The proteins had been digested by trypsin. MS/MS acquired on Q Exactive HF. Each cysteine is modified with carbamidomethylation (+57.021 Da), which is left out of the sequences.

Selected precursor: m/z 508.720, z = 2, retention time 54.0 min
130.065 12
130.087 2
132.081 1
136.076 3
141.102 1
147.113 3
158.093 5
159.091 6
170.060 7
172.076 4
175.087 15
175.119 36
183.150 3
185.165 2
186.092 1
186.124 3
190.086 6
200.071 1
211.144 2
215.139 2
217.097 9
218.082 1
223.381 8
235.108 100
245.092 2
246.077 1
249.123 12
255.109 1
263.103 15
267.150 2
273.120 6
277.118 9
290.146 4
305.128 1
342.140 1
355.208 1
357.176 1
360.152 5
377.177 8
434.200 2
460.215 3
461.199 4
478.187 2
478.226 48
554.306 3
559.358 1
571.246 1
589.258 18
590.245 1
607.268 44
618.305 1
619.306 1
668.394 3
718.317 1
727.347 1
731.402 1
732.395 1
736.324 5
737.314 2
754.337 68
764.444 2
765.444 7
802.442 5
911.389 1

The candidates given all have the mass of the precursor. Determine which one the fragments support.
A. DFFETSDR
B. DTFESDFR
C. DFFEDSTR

Answer: A
Matched ions (b and y): 7 for A, 1 for B and 5 for C.

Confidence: 0.99
Matched peaks: {"y(1)-NH3+": 158.093, "y(1)+": 175.119, "a(2)+": 235.108, "b(2)-H2O+": 245.092, "internal FE-CO": 249.123, "b(2)+": 263.103, "y(2)-NH3+": 273.120, "internal FE": 277.118, "y(2)+": 290.146, "y(3)-NH3+": 360.152, "y(3)+": 377.177, "y(4)-H2O+": 460.215, "y(4)-NH3+": 461.199, "y(4)+": 478.226, "y(5)-H2O+": 589.258, "y(5)-NH3+": 590.245, "y(5)+": 607.268, "y(6)-H2O+": 736.324, "y(6)-NH3+": 737.314, "y(6)+": 754.337}